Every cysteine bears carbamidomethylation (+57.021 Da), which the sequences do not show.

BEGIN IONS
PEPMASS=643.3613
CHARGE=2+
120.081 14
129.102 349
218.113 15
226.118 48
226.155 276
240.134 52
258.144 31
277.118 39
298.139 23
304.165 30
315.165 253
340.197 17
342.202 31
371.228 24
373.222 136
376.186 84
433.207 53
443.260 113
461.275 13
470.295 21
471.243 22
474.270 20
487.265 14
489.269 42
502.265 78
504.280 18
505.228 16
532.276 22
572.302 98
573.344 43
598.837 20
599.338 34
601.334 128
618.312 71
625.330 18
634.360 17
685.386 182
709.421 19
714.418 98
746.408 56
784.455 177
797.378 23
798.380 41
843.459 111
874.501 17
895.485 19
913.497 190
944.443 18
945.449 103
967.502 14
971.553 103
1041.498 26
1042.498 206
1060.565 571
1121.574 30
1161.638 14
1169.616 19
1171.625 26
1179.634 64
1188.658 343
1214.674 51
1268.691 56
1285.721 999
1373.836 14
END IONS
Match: PKFEVIEKPQA
Chance of being right: 99%
PTMs: none
Theoretical neutral mass: 1284.7078 Da
Mass error: +0.2 ppm
Backbone bonds with an ion: 10 of 10
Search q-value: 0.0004
Peaks accounted for:
120.081	imm. F
218.113	y2
226.118	PQ internal
226.155	b2
240.134	EK-H2O internal
258.144	EK internal
277.118	FE internal
298.139	y3-NH3
315.165	y3
342.202	EVI internal
371.228	IEK internal
373.222	b3
376.186	FEV internal
443.260	y4
470.295	VIEK internal
471.243	EVIE internal
474.270	a4
489.269	FEVI internal
502.265	b4
504.280	KFEV internal
572.302	y5
598.837	b10++
601.334	b5
634.360	precursor-H2O++
685.386	y6
714.418	b6
784.455	y7
843.459	b7
895.485	y8-H2O
913.497	y8
971.553	b8
1060.565	y9
1171.625	y10-NH3
1179.634	b10-NH3
1188.658	y10

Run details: Sample conditions: organism: Homo sapiens infected with Mycobacterium bovis BCG; strain: THP-1; material: macrophage-like cells (PMA-differentiated); treatment: infection with BCG-GFP; extract: HLA class I-bound peptides (W6/32 immunoprecipitation); fraction: pooled odd HPLC fractions. Protease treatment was omitted before the peptides were measured. Acquisition was done on Orbitrap Fusion Lumos.